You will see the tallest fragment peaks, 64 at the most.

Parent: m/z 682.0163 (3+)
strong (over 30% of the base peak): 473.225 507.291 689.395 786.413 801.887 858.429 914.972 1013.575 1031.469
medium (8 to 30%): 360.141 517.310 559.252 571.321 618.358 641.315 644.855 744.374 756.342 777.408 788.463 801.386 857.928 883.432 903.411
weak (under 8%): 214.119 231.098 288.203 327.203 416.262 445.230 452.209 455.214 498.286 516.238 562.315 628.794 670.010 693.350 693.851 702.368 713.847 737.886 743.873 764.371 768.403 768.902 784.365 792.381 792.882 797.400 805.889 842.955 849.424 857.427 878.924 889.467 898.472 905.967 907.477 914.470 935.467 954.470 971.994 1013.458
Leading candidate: TEELPADFQPQVATTQLR (prob. 99%)
Chemical formula: C89H142N24O31
Theoretical neutral mass: 2043.0273 Da
Explained intensity: 69%
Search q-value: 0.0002
Protein's organism: Staphylococcus aureus
Precursor neutral mass: 2043.027 Da
Stretches of unproven order: P10-Q11, L17-R18
Peak assignments: b2 = 231.098; y2 = 288.203; b3 = 360.141; y3 = 416.262; a4 = 445.230; b4-H2O = 455.214; b4 = 473.225; y9-H2O^2+ = 498.286; y9^2+ = 507.291; y4 = 517.310; PADFQ internal = 559.252; y10-H2O^2+ = 562.315; y10^2+ = 571.321; y5 = 618.358; b6 = 641.315; y11^2+ = 644.855; y6 = 689.395; y12-NH3^2+ = 693.851; y12^2+ = 702.368; y13^2+ = 737.886; b7 = 756.342; y14-H2O^2+ = 777.408; y14^2+ = 786.413; y7 = 788.463; y15^2+ = 842.955; y16-H2O^2+ = 898.472; b8 = 903.411; y16^2+ = 907.477; y17^2+ = 971.994; b9-H2O = 1013.458; y9 = 1013.575; b9 = 1031.469

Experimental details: Sampled organism(s): Staphylococcus aureus. Sample details: strain: USA300 JE2; material: cells; medium: tryptic soy agar with 100 mM MgCl2; time: 24 h growth; extract: streptavidin enrichment of probe-labelled proteins. Digestion of the proteins employed trypsin. These are CID spectra acquired on LTQ Orbitrap.